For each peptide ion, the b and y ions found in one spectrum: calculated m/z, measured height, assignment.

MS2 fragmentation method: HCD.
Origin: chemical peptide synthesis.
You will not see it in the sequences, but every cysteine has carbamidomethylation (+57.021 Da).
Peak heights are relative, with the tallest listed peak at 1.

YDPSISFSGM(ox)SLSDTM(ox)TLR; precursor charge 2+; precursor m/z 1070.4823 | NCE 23
(175.119,0.060) "y1", (389.251,0.030) "y3", (536.286,0.010) "y4", (576.266,0.120) "b5", (637.334,0.050) "y5", (663.298,0.070) "b6",
(752.361,0.040) "y6", (810.367,0.090) "b7", (839.393,0.170) "y7", (897.399,0.050) "b8", (931.437,1.000) "y17^2", (952.477,0.030) "y8",
(1039.509,0.110) "y9", (1101.456,0.040) "b10", (1186.544,0.010) "y10", (1243.566,0.090) "y11", (1301.572,0.040) "b12", (1330.598,0.130) "y12",
(1477.666,0.060) "y13", (1564.698,0.150) "y14"

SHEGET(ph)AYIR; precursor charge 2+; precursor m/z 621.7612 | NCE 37
(175.119,0.190) "y1", (225.098,1.000) "b2", (288.203,0.050) "y2", (354.141,0.230) "b3", (411.162,0.020) "b4", (451.266,0.070) "y3",
(522.303,0.160) "y4", (889.382,0.030) "y7"

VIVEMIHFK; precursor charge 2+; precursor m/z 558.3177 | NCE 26
(147.113,0.030) "y1", (213.160,0.460) "b2", (294.181,0.060) "y2", (312.228,0.050) "b3", (431.240,0.060) "y3", (441.271,0.020) "b4",
(452.241,0.270) "y7^2", (508.784,0.110) "y8^2", (544.324,0.050) "y4", (572.311,0.020) "b5", (675.365,0.120) "y5", (804.407,0.350) "y6",
(822.454,0.020) "b7", (903.476,1.000) "y7", (1016.560,0.070) "y8"

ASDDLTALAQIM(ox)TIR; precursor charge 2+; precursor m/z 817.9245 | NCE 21
(159.076,0.010) "b2", (175.119,0.150) "y1", (274.103,0.020) "b3", (288.203,0.060) "y2", (389.130,0.120) "b4", (389.251,0.180) "y3",
(502.214,0.260) "b5", (536.286,0.280) "y4", (567.321,0.020) "y10^2", (603.262,0.210) "b6", (623.863,0.020) "y11^2", (649.370,0.270) "y5",
(674.299,0.300) "b7", (738.890,0.010) "y13^2", (777.429,0.560) "y6", (787.383,0.380) "b8", (848.466,1.000) "y7", (858.420,0.210) "b9",
(961.550,0.540) "y8", (986.479,0.090) "b10", (1032.587,0.400) "y9", (1099.563,0.090) "b11", (1133.635,0.400) "y10", (1246.598,0.050) "b12",
(1347.646,0.020) "b13", (1460.730,0.030) "b14"

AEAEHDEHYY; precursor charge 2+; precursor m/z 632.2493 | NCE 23
(182.081,0.060) "y1", (201.087,0.160) "b2", (272.124,0.060) "b3", (345.145,0.390) "y2", (401.167,0.080) "b4", (432.170,0.040) "y6^2",
(460.181,0.440) "b8^2", (482.203,0.050) "y3", (496.691,0.060) "y7^2", (532.209,0.580) "y8^2", (538.226,0.100) "b5", (541.712,1.000) "b9^2",
(596.731,0.100) "y9^2", (611.246,0.130) "y4", (653.253,0.170) "b6", (726.273,0.120) "y5", (782.295,0.090) "b7", (863.332,0.190) "y6",
(919.354,0.600) "b8", (992.374,0.060) "y7", (1063.412,0.190) "y8"

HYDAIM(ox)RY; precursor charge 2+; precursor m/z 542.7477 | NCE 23
(182.081,0.030) "y1", (301.130,1.000) "b2", (338.182,0.020) "y2", (416.156,0.170) "b3", (452.211,0.130) "b7^2", (474.218,0.060) "y7^2",
(485.218,0.060) "y3", (487.194,0.060) "b4", (598.302,0.060) "y4", (600.278,0.070) "b5", (669.339,0.230) "y5", (747.313,0.030) "b6",
(784.366,0.920) "y6", (947.429,0.630) "y7"

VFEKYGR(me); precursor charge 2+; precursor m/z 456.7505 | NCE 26
(189.135,0.030) "y1", (246.156,0.080) "y2", (247.144,0.330) "b2", (269.161,0.060) "y4^2", (333.682,0.150) "y5^2", (376.187,0.050) "b3",
(407.216,1.000) "y6^2", (409.219,0.360) "y3", (537.314,0.430) "y4", (666.357,0.910) "y5", (667.345,0.170) "b5", (813.425,0.180) "y6"

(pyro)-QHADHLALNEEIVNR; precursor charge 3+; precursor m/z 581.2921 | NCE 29
(175.119,0.150) "y1", (249.098,0.240) "b2", (251.161,0.070) "y4^2", (286.614,0.140) "b5^2", (289.162,0.310) "y2", (320.135,0.130) "b3",
(343.156,0.630) "b6^2", (378.675,0.920) "b7^2", (388.230,0.910) "y3", (435.162,0.070) "b4", (435.217,0.240) "b8^2", (437.225,0.090) "y7^2",
(492.238,0.520) "b9^2", (501.314,1.000) "y4", (556.760,0.360) "b10^2", (572.221,0.610) "b5", (621.281,0.150) "b11^2", (630.357,0.800) "y5",
(685.305,0.320) "b6", (747.389,0.050) "y13^2", (756.342,0.880) "b7", (759.400,0.530) "y6", (869.426,0.330) "b8", (873.442,0.590) "y7",
(983.469,0.220) "b9", (986.527,0.250) "y8", (1057.564,0.120) "y9", (1112.512,0.100) "b10", (1241.555,0.130) "b11"

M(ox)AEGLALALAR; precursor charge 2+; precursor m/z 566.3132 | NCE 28
(175.119,0.080) "y1", (219.080,0.670) "b2", (246.156,0.100) "y2", (348.122,0.410) "b3", (359.240,0.130) "y3", (405.144,0.120) "b4",
(430.277,0.300) "y4", (518.228,0.080) "b5", (543.361,0.370) "y5", (589.265,0.080) "b6", (614.398,0.780) "y6", (702.349,0.030) "b7",
(727.482,0.200) "y7", (773.386,0.020) "b8", (784.504,1.000) "y8", (913.547,0.710) "y9", (984.584,0.170) "y10"

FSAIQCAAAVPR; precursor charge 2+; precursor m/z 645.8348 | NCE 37
(175.119,0.196) "y1", (235.108,0.175) "b2", (272.172,0.660) "y2", (306.145,0.278) "b3", (371.240,0.186) "y3", (419.229,0.041) "b4",
(442.277,0.351) "y4", (513.314,0.361) "y5", (547.287,0.010) "b5", (584.352,0.495) "y6", (744.382,0.928) "y7", (872.441,1.000) "y8",
(985.525,0.237) "y9", (1056.562,0.144) "y10", (1143.594,0.062) "y11"

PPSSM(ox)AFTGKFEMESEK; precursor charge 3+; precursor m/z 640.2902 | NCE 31
(147.113,0.449) "y1", (195.113,0.087) "b2", (276.155,0.058) "y2", (282.145,0.043) "b3", (363.187,0.290) "y3", (450.194,0.029) "y7^2",
(492.230,0.145) "y4", (514.242,0.101) "y8^2", (516.212,0.087) "b5", (542.753,0.087) "y9^2", (584.279,0.101) "b11^2", (587.249,0.333) "b6",
(593.276,0.101) "y10^2", (623.271,0.362) "y5", (648.800,0.101) "b12^2", (702.329,0.087) "y12^2", (734.318,0.261) "b7", (752.313,0.391) "y6",
(778.842,0.043) "b14^2", (819.363,0.159) "y14^2", (822.358,0.087) "b15^2", (835.365,0.174) "b8", (862.879,0.362) "y15^2", (892.387,0.145) "b9",
(899.382,0.826) "y7", (911.405,1.000) "y16^2", (1020.482,0.087) "b10", (1027.476,0.058) "y8", (1084.498,0.333) "y9", (1185.546,0.232) "y10",
(1332.614,0.043) "y11"

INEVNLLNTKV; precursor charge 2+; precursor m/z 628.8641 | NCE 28
(118.086,0.062) "y1", (228.134,1.000) "b2", (246.181,0.213) "y2", (347.229,0.150) "y3", (357.177,0.737) "b3", (456.245,0.213) "b4",
(461.272,0.363) "y4", (570.288,0.125) "b5", (572.322,0.150) "y10^2", (574.356,0.413) "y5", (683.372,0.137) "b6", (687.440,0.200) "y6",
(796.456,0.050) "b7", (801.483,0.925) "y7", (900.551,0.612) "y8", (910.499,0.038) "b8", (1029.594,0.775) "y9", (1143.637,0.488) "y10"

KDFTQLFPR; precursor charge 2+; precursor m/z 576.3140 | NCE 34
(175.119,0.090) "y1", (244.129,0.150) "b2", (272.172,0.240) "y2", (391.198,0.080) "b3", (419.240,0.210) "y3", (492.245,0.020) "b4",
(532.324,0.280) "y4", (620.304,0.020) "b5", (660.383,0.290) "y5", (733.388,0.020) "b6", (761.430,0.470) "y6", (880.456,0.030) "b7",
(908.499,0.680) "y7", (1023.526,1.000) "y8"